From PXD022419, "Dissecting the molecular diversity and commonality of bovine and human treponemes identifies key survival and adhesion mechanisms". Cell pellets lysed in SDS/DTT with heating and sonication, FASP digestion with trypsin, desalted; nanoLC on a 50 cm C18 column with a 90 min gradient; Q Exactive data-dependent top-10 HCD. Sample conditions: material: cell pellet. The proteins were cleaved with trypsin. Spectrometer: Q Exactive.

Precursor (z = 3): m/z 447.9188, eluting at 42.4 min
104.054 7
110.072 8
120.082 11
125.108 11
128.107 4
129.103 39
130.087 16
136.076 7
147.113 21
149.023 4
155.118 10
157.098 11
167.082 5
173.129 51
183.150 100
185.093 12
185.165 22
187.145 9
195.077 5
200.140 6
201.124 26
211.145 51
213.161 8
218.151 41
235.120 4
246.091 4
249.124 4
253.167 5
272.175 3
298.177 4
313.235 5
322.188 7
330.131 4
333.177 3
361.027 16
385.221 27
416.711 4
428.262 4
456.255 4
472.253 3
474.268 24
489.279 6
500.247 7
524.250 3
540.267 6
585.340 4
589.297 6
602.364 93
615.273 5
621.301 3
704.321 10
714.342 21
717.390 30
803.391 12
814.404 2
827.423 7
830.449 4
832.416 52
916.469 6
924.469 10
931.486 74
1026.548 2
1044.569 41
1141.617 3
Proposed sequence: LSPLVDDIRDAK
Match confidence: almost certain
Other possibilities: none found
Chemical formula: C58H100N16O20 | Theoretical neutral mass: 1340.7300 Da | Intensity explained: 76% | Cleavages seen: 10 of 11 | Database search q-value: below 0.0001 | From protein: glycerophosphodiester phosphodiesterase (glpQ, A0AAE6IW36) | Position in protein: 292-303 | Observed mass: 1340.735 Da | Residues whose order the peaks leave open: L1-S2
Matched peaks:
129.103 y1-H2O+
130.087 y1-NH3+
147.113 y1+
157.098 int SP-CO
167.082 int SP-H2O
173.129 a2+
183.150 int PL-CO
185.093 int SP
185.165 int LV-CO
200.140 y2-H2O+
201.124 b2+
211.145 int PL
213.161 int LV
218.151 y2+
298.177 b3+
330.131 int VDD
333.177 y3+
385.221 int DIR
416.711 y7++
456.255 int IRDA
472.253 y4-NH3+
489.279 y4+
500.247 int DDIR
540.267 int PLVDD
585.340 y5-NH3+
602.364 y5+
717.390 y6+
814.404 y7-H2O+
832.416 y7+
931.486 y8+
1044.569 y9+
1141.617 y10+